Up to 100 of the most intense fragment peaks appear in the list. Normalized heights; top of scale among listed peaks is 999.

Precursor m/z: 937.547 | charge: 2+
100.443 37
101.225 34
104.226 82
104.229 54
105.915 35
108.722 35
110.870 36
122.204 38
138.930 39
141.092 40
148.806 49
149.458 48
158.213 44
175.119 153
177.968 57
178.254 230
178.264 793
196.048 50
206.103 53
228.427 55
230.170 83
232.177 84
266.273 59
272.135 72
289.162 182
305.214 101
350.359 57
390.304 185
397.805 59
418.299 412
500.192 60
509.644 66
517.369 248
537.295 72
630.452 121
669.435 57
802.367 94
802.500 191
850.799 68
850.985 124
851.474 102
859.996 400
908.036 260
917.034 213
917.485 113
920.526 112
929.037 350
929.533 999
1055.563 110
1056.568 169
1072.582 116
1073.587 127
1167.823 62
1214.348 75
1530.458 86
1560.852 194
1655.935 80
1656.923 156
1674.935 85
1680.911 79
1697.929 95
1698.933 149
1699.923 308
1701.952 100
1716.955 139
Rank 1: (+304.21)-LVLGDNSLAIRENR
Certainty: 0.90
Other contenders: none
Formula: C74[13C]7H141N23[15N]2O25; Monoisotopic mass: 1873.0706 Da; Matched intensity: 26%; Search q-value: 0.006; Taxon: Mus musculus; Measured neutral mass: 1873.079 Da
Peak assignments:
175.119	y1
289.162	y2
1072.582	y9
418.299	b1
517.369	b2
630.452	b3
802.500	b5
272.135	y2-NH3
1055.563	y9-NH3
390.304	a1
929.037	prec-NH3²⁺
305.214	cleaved tag
1073.587	y9 M+1

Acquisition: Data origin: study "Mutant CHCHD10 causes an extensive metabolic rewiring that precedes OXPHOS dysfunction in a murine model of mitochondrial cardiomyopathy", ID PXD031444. The sample was taken from Mus musculus. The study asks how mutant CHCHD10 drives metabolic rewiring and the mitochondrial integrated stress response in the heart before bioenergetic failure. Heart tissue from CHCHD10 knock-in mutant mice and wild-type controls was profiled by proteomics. Experimental condition: material: heart. The proteins were cleaved with trypsin. Instrument: Orbitrap Fusion Lumos (fragmentation by HCD).